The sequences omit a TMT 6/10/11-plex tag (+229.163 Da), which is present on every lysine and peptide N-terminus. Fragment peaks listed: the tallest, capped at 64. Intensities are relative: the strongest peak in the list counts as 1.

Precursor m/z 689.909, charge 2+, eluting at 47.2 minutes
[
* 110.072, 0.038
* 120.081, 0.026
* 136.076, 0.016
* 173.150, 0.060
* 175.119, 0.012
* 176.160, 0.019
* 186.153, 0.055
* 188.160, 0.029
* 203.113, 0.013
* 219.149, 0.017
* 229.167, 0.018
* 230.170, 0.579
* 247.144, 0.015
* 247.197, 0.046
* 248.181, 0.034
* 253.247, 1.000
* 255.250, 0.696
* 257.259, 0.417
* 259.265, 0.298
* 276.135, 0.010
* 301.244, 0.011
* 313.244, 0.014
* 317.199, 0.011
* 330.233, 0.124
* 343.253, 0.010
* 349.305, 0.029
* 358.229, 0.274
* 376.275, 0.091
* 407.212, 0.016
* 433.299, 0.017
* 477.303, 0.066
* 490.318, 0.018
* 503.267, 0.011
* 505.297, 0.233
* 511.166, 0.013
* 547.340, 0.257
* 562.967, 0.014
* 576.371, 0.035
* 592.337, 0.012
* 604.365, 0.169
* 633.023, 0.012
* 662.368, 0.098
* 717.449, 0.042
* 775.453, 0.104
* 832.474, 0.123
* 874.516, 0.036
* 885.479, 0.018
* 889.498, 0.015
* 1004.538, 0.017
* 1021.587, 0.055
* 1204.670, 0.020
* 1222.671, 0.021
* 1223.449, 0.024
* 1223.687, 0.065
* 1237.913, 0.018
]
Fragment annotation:
120.081: immonium F
230.170: whole tag
330.233: a1
358.229: b1
376.275: y1
477.303: a2
490.318: y2
505.297: b2
547.340: y3
576.371: a3
604.365: b3
662.368: y4
717.449: b4
775.453: y5
832.474: b5
874.516: y6
889.498: b6
1021.587: y7
Assignment: QFVIDGNK
Confidence: 0.99
Could also be: none
PTMs: only the fixed ones; Bonds covered: 7 of 7; From protein: ERBB-3 BINDING PROTEIN 1 (KIW84_034129, A0A9D5B4S1); Species: Pisum sativum; Measured neutral mass: 1377.803 Da

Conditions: The sample analysed here came from Lathyrus oleraceus subsp. oleraceus. Sample details: material: seed protein isolate. Enzyme used for proteolysis: trypsin. The data come from Q Exactive.